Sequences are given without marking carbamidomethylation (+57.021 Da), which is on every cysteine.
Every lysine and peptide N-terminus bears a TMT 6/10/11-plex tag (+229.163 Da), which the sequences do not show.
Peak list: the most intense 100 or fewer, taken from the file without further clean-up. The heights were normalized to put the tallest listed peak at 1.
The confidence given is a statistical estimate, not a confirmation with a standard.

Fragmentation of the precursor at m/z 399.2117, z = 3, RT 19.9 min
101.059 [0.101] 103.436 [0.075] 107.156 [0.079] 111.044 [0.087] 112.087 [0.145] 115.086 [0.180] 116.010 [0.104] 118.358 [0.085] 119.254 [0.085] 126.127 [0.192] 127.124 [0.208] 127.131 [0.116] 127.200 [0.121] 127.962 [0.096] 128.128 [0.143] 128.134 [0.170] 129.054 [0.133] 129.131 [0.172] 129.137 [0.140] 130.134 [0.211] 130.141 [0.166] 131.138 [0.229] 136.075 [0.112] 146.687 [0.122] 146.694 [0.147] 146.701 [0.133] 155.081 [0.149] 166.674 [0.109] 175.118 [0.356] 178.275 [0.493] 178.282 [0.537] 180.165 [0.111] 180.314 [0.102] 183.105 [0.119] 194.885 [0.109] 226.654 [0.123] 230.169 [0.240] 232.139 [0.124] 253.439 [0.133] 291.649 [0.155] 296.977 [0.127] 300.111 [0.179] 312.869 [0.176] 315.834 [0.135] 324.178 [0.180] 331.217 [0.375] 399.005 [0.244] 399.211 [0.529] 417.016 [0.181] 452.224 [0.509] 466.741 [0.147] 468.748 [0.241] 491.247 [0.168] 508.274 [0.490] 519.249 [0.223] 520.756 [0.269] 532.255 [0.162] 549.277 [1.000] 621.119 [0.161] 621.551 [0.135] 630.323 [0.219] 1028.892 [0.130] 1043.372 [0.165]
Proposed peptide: TCRPGYGR
Reliability: 99%
Alternative assignments: n/a
Elemental formula: C47[13C]4H83N16[15N]O14S | Theoretical neutral mass: 1194.6131 Da | Intensity explained: 47% | Observed mass: 1194.613 Da | Termini: one end was not made by the enzyme
Assigned peaks:
mz,ion
175.118,y1
232.139,y2
452.224,y4
549.277,y5
331.217,b1
491.247,b2
324.178,b3^2
532.255,y5-17
630.323,b3-17
399.211,precursor^3
112.087,immonium R-17
136.075,immonium Y
230.169,intact tag
126.127,reporter ion
127.124,reporter ion
127.131,reporter ion
128.128,reporter ion
128.134,reporter ion
129.131,reporter ion
129.137,reporter ion
130.134,reporter ion
130.141,reporter ion
131.138,reporter ion

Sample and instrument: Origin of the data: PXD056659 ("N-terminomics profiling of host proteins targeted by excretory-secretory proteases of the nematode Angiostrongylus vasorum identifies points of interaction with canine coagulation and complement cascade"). The study covers Canis lupus familiaris and Angiostrongylus vasorum. Recorded for this sample: material: serum; health: healthy; tmt channels: Angiostrongylus vasorum ESP-treated and PBS control, 5 dogs each; extract: post-polymer N-terminal peptides (TAILS). Protease for the digest: trypsin. Fragment spectra were generated by HCD and measured on Orbitrap Fusion Lumos.